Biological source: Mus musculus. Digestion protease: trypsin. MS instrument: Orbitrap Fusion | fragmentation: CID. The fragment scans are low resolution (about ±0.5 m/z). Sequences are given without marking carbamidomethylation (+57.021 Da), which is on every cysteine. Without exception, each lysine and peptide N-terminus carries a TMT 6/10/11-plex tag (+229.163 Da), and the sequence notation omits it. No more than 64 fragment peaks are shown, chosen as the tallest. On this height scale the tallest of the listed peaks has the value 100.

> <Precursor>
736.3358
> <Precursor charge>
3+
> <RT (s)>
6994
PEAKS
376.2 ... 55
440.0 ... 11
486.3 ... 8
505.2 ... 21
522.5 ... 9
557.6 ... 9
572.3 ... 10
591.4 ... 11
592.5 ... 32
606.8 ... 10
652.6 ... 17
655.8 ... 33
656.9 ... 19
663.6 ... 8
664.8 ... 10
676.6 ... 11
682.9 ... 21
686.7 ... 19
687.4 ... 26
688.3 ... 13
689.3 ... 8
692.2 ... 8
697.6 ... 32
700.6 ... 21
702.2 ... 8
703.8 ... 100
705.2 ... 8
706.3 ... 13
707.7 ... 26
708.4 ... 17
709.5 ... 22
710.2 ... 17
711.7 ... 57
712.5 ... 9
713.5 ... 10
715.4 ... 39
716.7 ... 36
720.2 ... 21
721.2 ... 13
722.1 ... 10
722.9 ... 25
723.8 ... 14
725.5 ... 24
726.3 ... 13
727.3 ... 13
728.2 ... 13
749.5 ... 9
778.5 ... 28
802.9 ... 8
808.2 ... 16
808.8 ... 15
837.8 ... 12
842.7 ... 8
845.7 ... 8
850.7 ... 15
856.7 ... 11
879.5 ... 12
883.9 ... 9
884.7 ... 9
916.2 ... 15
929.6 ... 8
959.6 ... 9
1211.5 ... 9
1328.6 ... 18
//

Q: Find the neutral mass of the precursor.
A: 2205.986 Da, the result of (m/z minus 1.00728) times 3.

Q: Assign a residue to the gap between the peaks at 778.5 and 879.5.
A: Peak-to-peak difference 101.0; matches threonine (T), residue mass 101.0.

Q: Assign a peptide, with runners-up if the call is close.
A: S[Phospho]PPCEDFSVTGESEK
Est. probability: 90%
Could also be: SPPCEDFS[Phospho]VTGESEK (confidence 5%)
These differ only in where the modification sits.

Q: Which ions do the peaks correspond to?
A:
376.2,y(1)
592.5,y(3)
778.5,y(5)
879.5,y(6)
591.4,b(3)
1328.6,b(9)
715.4,b(10)^2
802.9,b(13)-H3PO4^2
664.8,b(9)^2 or y(10)^2
703.8,prec-H3PO4^3

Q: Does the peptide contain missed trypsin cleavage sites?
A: No site was missed.

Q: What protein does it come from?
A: Microtubule-associated protein 1A (Map1a, Q9QYR6), residues 908 to 922.

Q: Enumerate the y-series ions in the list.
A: y1, y3, y5 and y6.

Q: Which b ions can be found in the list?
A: b3, b9 and b10.